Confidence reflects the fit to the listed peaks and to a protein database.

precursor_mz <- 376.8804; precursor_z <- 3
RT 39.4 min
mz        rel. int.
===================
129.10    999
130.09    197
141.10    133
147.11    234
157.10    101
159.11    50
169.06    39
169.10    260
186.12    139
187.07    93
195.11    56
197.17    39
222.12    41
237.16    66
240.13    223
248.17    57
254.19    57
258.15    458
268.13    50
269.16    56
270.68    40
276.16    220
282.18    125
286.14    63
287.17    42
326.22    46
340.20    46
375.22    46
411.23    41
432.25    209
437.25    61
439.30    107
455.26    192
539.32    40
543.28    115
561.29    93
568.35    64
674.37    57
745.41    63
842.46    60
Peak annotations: y1 147.11 | y2 276.16 | y3 375.22 | y4 432.25 | y5 561.29 | y6 674.37 | y7 745.41 | y8 842.46 | b3 287.17 | b5 455.26 | b6 568.35 | y1-18 129.10 | y1-17 130.09 | y2-18 258.15 | y5-18 543.28 | b3-18 269.16 | b5-18 437.25 | internal PA-28 141.10 | internal GV 157.10 | internal EG-18 169.06 | internal PA 169.10 | internal GK 186.12 | internal EG 187.07 | internal EGV-18 268.13 | internal PAL 282.18 | internal EGV 286.14 | internal PALE 411.23
Proposed peptides:
* TGKPALEGVEK [99%]
Elemental formula: C49H85N13O17
Precursor mass error: +0.6 ppm
Bonds covered: 8 of 10
Observed mass: 1127.619 Da
Residues whose order the peaks leave open: T1-K3

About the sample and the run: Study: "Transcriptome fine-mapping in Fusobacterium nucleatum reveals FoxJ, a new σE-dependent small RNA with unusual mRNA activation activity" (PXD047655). The biological source of the sample is Fusobacterium nucleatum subsp. nucleatum ATCC 23726. Sample details: strain: ATCC 23726; material: cells; genome: NZ_CP028109.1. Peptides were produced with trypsin as the protease. Acquisition details: instrument Orbitrap Fusion, fragmentation HCD.